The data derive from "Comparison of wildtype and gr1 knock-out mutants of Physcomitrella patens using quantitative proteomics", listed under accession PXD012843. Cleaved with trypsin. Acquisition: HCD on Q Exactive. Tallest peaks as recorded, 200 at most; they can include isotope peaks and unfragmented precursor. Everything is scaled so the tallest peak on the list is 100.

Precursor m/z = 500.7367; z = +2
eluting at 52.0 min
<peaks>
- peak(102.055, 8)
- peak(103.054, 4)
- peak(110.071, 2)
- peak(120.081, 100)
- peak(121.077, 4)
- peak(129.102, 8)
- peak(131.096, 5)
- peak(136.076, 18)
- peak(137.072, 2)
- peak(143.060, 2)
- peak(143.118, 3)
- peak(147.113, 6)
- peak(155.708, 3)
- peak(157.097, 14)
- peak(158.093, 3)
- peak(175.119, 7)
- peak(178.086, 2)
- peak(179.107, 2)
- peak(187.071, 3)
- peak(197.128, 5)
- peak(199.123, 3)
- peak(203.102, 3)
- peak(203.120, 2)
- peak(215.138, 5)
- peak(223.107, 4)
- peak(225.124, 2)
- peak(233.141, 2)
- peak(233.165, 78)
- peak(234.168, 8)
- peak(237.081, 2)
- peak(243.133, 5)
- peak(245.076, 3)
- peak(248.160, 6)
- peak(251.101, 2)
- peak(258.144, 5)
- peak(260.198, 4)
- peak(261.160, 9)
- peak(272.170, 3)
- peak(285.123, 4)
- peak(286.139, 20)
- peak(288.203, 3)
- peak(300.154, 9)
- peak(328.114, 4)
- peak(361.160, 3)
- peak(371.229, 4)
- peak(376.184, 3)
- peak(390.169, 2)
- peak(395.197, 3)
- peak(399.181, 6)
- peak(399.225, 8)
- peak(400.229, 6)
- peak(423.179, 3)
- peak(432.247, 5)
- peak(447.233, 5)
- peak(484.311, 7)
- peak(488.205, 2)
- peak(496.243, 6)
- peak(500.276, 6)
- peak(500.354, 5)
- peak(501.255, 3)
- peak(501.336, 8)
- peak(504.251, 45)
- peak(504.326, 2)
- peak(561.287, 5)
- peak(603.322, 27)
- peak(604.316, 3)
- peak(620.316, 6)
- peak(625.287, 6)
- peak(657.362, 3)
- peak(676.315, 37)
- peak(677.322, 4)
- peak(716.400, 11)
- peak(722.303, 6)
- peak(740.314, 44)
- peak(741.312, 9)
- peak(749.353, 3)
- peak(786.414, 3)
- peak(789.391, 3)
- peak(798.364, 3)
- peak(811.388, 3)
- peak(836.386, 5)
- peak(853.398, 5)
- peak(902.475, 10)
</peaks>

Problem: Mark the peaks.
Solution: F immonium 120.08, a2 233.17, y6 740.31, y6-CH4SO 676.32, b2 261.16, y6 M+1 741.31, y1-H2O 129.10, E immonium 102.06, a2 M+1 234.17, y5 625.29, y2 248.16, y6-H2O 722.30, y1 147.11, y4 496.24, y7 853.40, y5-CH4SO 561.29, y4-CH4SO 432.25, y6-CH4SO M+1 677.32, int(DE) 245.08, y3 395.20, b3 376.18

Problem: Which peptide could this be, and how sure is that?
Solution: FIDETM(ox)TK
Estimated probability: 0.99

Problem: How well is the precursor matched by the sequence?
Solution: Calc. m/z 500.7364, error +0.5 ppm.

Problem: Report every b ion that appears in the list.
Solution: b2 and b3.